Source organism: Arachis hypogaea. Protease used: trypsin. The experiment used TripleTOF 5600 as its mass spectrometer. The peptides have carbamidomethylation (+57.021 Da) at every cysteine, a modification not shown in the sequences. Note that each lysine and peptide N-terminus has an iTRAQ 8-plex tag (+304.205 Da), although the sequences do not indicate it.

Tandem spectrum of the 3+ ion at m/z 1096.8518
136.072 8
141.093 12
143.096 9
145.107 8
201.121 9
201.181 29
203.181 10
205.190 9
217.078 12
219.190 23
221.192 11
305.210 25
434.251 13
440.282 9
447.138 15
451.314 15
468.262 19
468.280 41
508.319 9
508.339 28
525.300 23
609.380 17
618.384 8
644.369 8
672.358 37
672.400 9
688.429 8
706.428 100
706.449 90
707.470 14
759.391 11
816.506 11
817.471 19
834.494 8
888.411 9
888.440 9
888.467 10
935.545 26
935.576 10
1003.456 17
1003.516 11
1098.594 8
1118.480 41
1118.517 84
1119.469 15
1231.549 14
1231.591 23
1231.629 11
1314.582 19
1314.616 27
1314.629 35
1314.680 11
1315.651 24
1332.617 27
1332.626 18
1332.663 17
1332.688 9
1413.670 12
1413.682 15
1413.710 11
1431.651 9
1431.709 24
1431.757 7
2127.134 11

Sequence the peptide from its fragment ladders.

The precursor is at m/z 1096.8518, its charge is 3+, and its neutral mass is 3287.534 Da.

The y ions, taken from the C-terminus, build up from water plus a proton (19.018):
y1 451.314: +432.296 = K(+304.21)
y2 508.339: +57.025 = G
y3 609.380: +101.041 = T
y4 706.449: +97.069 = P
y5 834.494: +128.045 = Q
y6 935.545: +101.051 = T
y7 1098.594: +163.049 = Y
MH+ - last y ion: 2189.95 = a gap, not read here

b ladder, starting at 1.007 for a proton, read from the N-terminus:
b1 468.280: +467.273 = Y with the terminal +304.21
b2 525.300: +57.020 = G
b3 672.358: +147.058 = F
b4 759.391: +87.033 = S
b5 888.440: +129.049 = E
b6 1003.456: +115.016 = D
b7 1118.480: +115.024 = D
b9 1332.626: +214.146 = perhaps L/I + T (order unknown)
b10 1431.709: +99.083 = V

Given the precursor mass, the b ion at 1431.709 and the y ion at 1098.594 break bonds that are 759.25 apart: a gap, not read here

That gives YGFSEDD[214.146 Da]V[759.25 Da]YTQPTGK; these steps do not settle the rest.

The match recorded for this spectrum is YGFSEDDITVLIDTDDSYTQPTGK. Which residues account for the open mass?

Gap 214.146 -> IT (214.132)
Gap 759.25 -> LIDTDDS (759.329)
Total: 3287.618 Da calculated, 3287.534 Da from the precursor.

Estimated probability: 99%
Marked peaks: int TV 201.121 | tag ion 305.210 | a1 440.282 | int SEDD 447.138 | y1 451.314 | b1 468.280 | y2 508.339 | b2 525.300 | y3 609.380 | a3 644.369 | b3 672.358 | y4-H2O 688.429 | y4 706.449 | b4 759.391 | y5-NH3 817.471 | y5 834.494 | b5 888.440 | y6 935.545 | b6 1003.456 | y7 1098.594 | b7 1118.480 | b8 1231.591 | b9-H2O 1314.616 | b9 1332.626 | b10-H2O 1413.682 | b10 1431.709